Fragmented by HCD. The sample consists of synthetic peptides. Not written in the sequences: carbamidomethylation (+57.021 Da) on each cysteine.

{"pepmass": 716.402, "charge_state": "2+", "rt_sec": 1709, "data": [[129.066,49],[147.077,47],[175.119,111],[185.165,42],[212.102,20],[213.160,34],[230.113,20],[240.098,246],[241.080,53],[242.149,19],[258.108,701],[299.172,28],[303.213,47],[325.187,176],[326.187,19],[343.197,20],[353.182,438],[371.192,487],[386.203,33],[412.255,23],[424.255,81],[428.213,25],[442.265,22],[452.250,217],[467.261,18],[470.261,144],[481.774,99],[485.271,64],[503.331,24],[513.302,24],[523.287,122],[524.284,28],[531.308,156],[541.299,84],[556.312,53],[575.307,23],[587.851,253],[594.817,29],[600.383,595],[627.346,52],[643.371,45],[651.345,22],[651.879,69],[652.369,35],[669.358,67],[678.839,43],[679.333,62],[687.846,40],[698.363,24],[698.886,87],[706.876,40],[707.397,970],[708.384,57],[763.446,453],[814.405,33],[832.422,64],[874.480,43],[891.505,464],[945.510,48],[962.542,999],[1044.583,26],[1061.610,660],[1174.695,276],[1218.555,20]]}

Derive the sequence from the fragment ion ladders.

With a charge of 2+, the precursor at m/z 716.402 amounts to 1430.789 Da as a neutral molecule.

y-ion ladder, read starting at the C-terminus, from H2O plus a proton (19.018):
y1 175.119: +156.101 = R
y2 303.213: +128.094 = K
y4 503.331: +200.118 = possibly L/I + S, or T + V
y5 600.383: +97.052 = P
y6 763.446: +163.063 = Y
y7 891.505: +128.059 = Q
y8 962.542: +71.037 = A
y9 1061.610: +99.068 = V
y10 1174.695: +113.085 = L/I
Between the last y ion and the whole peptide (MH+): 257.10 = possibly A + W, or C(+57.02) + P, or E + Q

b series from the N-terminal end, starting value H+ (1.007):
b2 258.108: +257.101 = possibly A + W, or C(+57.02) + P, or E + Q
b3 371.192: +113.084 = L/I
b4 470.261: +99.069 = V
b5 541.299: +71.038 = A
b6 669.358: +128.059 = Q
b7 832.422: +163.064 = Y

Together the steps give <257.101>LVAQYP<200.118>KR, with each open stretch written as its mass. Leu and Ile weigh the same, so both are written L.

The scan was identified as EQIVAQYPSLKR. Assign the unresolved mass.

The gap of 257.101 is EQ, calculated 257.101.
The gap of 200.118 is SL, calculated 200.116.
Calculated mass 1430.788 Da; observed 1430.789 Da.

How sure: 0.99
Fragment ions:
* 175.119 = y1
* 303.213 = y2
* 503.331 = y4
* 600.383 = y5
* 763.446 = y6
* 891.505 = y7
* 962.542 = y8
* 481.774 = y8++
* 1061.610 = y9
* 531.308 = y9++
* 1174.695 = y10
* 587.851 = y10++
* 651.879 = y11++
* 258.108 = b2
* 371.192 = b3
* 470.261 = b4
* 541.299 = b5
* 669.358 = b6
* 832.422 = b7
* 874.480 = y7-NH3
* 945.510 = y8-NH3
* 1044.583 = y9-NH3
* 643.371 = y11-NH3++
* 240.098 = b2-H2O
* 241.080 = b2-NH3
* 353.182 = b3-H2O
* 452.250 = b4-H2O
* 523.287 = b5-H2O
* 651.345 = b6-H2O
* 814.405 = b7-H2O
* 230.113 = a2
* 343.197 = a3
* 442.265 = a4
* 513.302 = a5
* 707.397 = precursor-H2O++
* 185.165 = int. IV-CO
* 213.160 = int. IV
* 242.149 = int. QI
* 299.172 = int. VAQ
* 412.255 = int. QIVA